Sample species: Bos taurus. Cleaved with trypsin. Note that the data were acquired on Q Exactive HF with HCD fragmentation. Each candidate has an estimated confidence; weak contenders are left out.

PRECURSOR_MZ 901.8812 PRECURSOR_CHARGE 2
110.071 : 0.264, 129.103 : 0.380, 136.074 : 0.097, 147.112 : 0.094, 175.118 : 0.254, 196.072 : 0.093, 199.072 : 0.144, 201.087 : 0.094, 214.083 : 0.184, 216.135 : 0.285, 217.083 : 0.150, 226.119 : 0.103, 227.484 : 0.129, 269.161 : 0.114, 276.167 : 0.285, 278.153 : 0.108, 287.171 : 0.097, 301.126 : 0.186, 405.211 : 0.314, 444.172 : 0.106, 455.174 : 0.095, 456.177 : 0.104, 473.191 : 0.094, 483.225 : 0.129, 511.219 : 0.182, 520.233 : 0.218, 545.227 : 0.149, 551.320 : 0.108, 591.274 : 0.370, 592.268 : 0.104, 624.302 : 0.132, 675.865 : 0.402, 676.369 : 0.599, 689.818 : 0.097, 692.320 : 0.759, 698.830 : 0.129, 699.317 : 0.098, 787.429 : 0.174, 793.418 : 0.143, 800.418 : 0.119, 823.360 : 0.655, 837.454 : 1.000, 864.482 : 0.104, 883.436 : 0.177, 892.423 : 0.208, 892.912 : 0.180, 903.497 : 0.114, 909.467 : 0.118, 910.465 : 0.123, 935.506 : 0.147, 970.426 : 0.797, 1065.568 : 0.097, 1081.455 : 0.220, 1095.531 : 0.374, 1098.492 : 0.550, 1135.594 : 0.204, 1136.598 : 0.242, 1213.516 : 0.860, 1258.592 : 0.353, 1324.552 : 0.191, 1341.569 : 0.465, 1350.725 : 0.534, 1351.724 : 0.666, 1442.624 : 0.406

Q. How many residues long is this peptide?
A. 16 amino acid residues.

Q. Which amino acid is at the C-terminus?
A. Arginine, symbol R.

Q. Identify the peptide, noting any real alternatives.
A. GSSETQDQFMTADETR (99%)

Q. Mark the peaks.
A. 1213.516: y10, 970.426: y8, 692.320: y6, 823.360: y7, 1098.492: y9, 1341.569: y11, 1442.624: y12, 591.274: y5, 405.211: y3, 276.167: y2, 175.118: y1, 1081.455: y9-NH3, 520.233: y4, 1324.552: y11-NH3, 214.083: b3-H2O, 217.083: int. SE, 199.072: int. SE-H2O, 444.172: b5-H2O

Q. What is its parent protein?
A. CD44 antigen (CD44, A0A3Q1MDJ9), residues 824 to 839.